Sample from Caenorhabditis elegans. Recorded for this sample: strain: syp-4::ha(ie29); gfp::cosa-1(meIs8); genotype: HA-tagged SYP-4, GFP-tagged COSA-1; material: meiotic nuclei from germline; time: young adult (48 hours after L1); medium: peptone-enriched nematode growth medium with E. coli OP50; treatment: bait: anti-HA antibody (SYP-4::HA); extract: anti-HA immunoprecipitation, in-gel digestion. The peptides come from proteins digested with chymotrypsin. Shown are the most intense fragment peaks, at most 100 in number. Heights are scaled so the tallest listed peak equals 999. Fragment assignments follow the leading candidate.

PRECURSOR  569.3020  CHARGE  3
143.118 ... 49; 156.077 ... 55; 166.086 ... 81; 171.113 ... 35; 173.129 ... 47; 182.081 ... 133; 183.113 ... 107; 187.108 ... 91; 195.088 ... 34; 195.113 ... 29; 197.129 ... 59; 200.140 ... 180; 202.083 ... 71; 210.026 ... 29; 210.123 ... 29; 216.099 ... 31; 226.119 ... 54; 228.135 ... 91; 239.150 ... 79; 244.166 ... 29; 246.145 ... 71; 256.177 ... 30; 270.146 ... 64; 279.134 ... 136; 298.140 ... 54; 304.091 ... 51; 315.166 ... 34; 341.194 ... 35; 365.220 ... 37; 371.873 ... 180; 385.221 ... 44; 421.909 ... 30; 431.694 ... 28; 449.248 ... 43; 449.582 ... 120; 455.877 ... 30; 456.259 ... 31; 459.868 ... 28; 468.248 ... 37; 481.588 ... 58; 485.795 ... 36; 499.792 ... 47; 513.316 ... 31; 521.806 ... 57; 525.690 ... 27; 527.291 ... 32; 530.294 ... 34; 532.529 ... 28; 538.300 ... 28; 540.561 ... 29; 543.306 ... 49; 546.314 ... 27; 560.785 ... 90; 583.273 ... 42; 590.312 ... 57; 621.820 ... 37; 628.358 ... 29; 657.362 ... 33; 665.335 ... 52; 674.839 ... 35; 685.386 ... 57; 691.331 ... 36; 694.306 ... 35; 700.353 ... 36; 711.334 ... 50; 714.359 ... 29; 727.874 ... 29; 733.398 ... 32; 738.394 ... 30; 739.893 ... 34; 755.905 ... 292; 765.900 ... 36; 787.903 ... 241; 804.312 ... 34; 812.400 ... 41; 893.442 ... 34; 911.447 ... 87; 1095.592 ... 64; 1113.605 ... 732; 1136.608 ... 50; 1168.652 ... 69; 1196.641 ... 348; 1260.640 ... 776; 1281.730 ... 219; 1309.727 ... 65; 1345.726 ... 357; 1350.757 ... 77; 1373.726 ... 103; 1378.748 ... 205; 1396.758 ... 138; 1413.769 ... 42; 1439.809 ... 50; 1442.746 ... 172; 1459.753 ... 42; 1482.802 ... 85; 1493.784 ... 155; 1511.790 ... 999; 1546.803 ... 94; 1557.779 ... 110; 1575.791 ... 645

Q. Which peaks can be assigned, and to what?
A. 246.15 is y2+ +NL, 256.18 is b2+ +VR, 385.22 is b3+ +E, 513.32 is b4+ +K, 499.79 is b8++, 1113.61 is b9+ +D, 1260.64 is b10+ +M(+15.99), 1373.73 is b11+ +I, 787.90 is b13++ +SN, 228.14 is y2-H2O+, 315.17 is y3-H2O+, 239.15 is b2-NH3+, 1095.59 is b9-H2O+, 1196.64 is b10-CH4SO+, 621.82 is b10-H2O++, 1309.73 is b11-CH4SO+, 1396.76 is b12-CH4SO+, 1442.75 is b12-H2O+, 1557.78 is b13-NH3+, 1345.73 is a11+

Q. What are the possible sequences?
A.
  VREKISREDM(+15.99)ISNL [99%]

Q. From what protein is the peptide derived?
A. Nucleolar protein 14 (nol-14, Q9N3Q9), residues 165 to 178.